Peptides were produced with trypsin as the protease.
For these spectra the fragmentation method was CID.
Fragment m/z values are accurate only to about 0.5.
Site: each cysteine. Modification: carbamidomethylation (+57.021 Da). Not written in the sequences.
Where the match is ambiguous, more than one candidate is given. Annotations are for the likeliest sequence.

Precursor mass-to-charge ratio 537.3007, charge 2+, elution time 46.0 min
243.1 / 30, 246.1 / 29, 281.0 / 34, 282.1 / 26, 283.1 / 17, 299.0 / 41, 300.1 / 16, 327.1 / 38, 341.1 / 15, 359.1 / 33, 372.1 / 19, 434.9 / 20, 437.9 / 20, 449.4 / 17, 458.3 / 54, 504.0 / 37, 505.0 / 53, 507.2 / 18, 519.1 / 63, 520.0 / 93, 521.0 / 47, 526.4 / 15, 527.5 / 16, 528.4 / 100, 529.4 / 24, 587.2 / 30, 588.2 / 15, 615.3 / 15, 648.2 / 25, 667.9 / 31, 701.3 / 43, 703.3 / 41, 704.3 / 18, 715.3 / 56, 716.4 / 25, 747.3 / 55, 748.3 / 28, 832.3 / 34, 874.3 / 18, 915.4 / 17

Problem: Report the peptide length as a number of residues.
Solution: Peptide length = 10 residues.

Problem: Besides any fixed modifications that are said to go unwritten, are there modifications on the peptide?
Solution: The answer is no.

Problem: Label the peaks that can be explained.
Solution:
ion	m/z
prec-H2O++	528.4
y6	715.3
y8++	458.3
b4 or y3	359.1
y5	587.2
b3 or y2	246.1
y6 M+1	716.4
y8-H2O++	449.4
y8	915.4
y5 M+1	588.2
b4-H2O	341.1

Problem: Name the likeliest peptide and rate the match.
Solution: SASLQDIIAR [probable, 90%] / ASSEGLGLLAR [outside chance, 5%]

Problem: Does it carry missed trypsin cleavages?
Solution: No missed cleavages.

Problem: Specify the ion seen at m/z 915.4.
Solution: The peak at m/z 915.4 is y8: the last 8 residues (SLQDIIAR), charge 1+.

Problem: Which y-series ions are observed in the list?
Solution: y5, y6 and y8.